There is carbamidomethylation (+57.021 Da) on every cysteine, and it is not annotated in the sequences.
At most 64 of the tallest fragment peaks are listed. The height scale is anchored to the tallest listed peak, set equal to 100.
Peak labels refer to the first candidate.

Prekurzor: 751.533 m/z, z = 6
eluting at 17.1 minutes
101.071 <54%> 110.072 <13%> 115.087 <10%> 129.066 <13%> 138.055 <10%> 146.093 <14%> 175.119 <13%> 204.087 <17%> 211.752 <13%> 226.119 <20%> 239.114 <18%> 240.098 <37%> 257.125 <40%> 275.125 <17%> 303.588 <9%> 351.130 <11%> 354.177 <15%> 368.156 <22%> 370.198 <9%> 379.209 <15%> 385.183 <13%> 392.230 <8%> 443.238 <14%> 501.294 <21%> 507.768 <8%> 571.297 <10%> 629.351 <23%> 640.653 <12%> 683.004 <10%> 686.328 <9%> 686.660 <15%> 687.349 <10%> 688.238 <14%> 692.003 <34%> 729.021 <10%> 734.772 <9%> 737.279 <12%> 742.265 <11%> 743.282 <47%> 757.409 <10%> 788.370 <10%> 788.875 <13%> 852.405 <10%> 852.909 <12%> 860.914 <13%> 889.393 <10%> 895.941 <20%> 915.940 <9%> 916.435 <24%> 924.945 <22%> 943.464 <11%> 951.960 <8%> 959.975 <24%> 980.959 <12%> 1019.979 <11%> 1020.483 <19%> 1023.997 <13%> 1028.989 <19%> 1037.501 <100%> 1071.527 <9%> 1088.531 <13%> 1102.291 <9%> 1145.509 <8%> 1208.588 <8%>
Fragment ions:
m/z 175.12: y(1)
m/z 687.35: y(5)
m/z 943.46: y(7)
m/z 1071.53: y(8)
m/z 1208.59: y(9)
m/z 860.91: y(13)++
m/z 924.95: y(14)++
m/z 1037.50: y(16)++
m/z 692.00: y(16)+++
m/z 275.13: b(2)
m/z 501.29: b(4)
m/z 629.35: b(5)
m/z 757.41: b(6)
m/z 379.21: b(6)++
m/z 443.24: b(7)++
m/z 571.30: b(9)++
m/z 895.94: b(14)++
m/z 959.98: b(15)++
m/z 1024.00: b(16)++
m/z 683.00: b(16)+++
m/z 788.37: y(12)-NH3++
m/z 852.41: y(13)-NH3++
m/z 916.44: y(14)-NH3++
m/z 1028.99: y(16)-NH3++
m/z 370.20: b(3)-H2O
m/z 226.12: internal QP
m/z 257.13: internal QQ
m/z 354.18: internal QQP
m/z 385.18: internal QQQ
m/z 101.07: Q immonium
m/z 110.07: H immonium
m/z 788.88: y(12)-NH3++ M+1
m/z 852.91: y(13)-NH3++ M+1
Suggested sequence: HHLLQQQQQQQHQQQQQQQPQQQQQQHQQQQQQQR 99%
Modified residues: none
Elemental formula: C182H287N73O63
Calculated monoisotopic mass: 4503.1498 Da
Explained intensity: 60%
Cleavages seen: 17 of 34
From protein: TBC1 domain family member 5 (Tbc1d5, Q80XQ2)
Location: 506-540
Taxon: Mus musculus

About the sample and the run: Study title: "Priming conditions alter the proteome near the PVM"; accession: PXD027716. In terms of species, the sample is from Mus musculus. Sample details: strain: T. gondii ME49 expressing GFP and luciferase; material: bone marrow-derived dendritic cells; treatment: Toxoplasma gondii infection; time: 2 h post-infection. Enzymatic digestion was performed using trypsin. Data were collected with HCD fragmentation on Q Exactive HF.